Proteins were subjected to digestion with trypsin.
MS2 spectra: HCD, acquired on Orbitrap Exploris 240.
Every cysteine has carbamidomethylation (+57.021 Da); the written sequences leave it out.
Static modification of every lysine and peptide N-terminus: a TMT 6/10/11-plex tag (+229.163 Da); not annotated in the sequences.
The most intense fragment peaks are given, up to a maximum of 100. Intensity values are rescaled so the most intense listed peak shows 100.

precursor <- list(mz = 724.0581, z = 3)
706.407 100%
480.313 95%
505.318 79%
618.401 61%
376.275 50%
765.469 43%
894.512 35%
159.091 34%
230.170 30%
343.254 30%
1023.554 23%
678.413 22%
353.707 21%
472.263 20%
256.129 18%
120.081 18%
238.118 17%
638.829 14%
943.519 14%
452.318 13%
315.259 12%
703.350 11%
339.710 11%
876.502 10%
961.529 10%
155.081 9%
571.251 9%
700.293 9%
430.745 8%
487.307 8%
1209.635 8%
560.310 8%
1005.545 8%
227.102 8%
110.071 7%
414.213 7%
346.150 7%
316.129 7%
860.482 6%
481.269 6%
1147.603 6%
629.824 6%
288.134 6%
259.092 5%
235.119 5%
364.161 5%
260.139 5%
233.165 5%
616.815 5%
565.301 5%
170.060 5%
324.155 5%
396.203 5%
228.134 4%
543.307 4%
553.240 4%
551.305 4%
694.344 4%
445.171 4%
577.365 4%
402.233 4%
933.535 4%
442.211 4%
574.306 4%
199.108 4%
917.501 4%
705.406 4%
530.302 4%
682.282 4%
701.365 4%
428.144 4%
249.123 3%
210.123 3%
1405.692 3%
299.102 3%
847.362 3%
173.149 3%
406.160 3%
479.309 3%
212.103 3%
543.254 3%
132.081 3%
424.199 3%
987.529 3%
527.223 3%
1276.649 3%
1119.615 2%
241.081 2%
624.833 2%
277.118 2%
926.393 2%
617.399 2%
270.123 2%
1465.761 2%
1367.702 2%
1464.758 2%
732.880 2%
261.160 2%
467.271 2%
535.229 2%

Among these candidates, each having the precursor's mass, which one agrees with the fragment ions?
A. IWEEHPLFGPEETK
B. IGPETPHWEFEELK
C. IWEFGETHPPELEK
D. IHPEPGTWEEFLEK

D fits best. Count the b and y ions that match: 2 for A, 12 for B, 4 for C and 26 for D.

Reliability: near certain
Peak labels: y1 = 376.28; y2 = 505.32; y3 = 618.40; y4 = 765.47; y5 = 894.51; y6 = 1023.55; y7 = 1209.64; y9 = 1367.70; y10 = 1464.76; y10++ = 732.88; b1 = 343.25; b2 = 480.31; b3 = 577.37; b4 = 706.41; b4++ = 353.71; b5++ = 402.23; b6 = 860.48; b6++ = 430.75; b7 = 961.53; b7++ = 481.27; b8 = 1147.60; b8++ = 574.31; b9 = 1276.65; b9++ = 638.83; b10 = 1405.69; b10++ = 703.35; y2-H2O = 487.31; y5-H2O = 876.50; y6-H2O = 1005.55; b7-H2O = 943.52; b7-H2O++ = 472.26; b8-H2O++ = 565.30; b9-H2O++ = 629.82; b10-H2O++ = 694.34; a1 = 315.26; a2 = 452.32; a4 = 678.41; a7 = 933.54; a8 = 1119.62; internal-PG = 155.08; internal-PE-CO = 199.11; internal-PE = 227.10; internal-FL-CO = 233.17; internal-HP = 235.12; internal-PGT-H2O = 238.12; internal-EE-H2O = 241.08; internal-EF-CO = 249.12; internal-PGT = 256.13; internal-EE = 259.09; internal-TW-CO = 260.14; internal-FL = 261.16; internal-TW-H2O = 270.12; internal-EF = 277.12; internal-TW = 288.13; internal-WE = 316.13; internal-PEP = 324.16; internal-HPE-H2O = 346.15; internal-HPE = 364.16; internal-EEF = 406.16; internal-PGTW = 442.21; internal-WEE = 445.17; internal-PGTWE = 571.25; internal-PGTWEE = 700.29; imm H = 110.07; imm F = 120.08; imm W = 159.09; cleaved tag = 230.17; y10 M+1 = 1465.76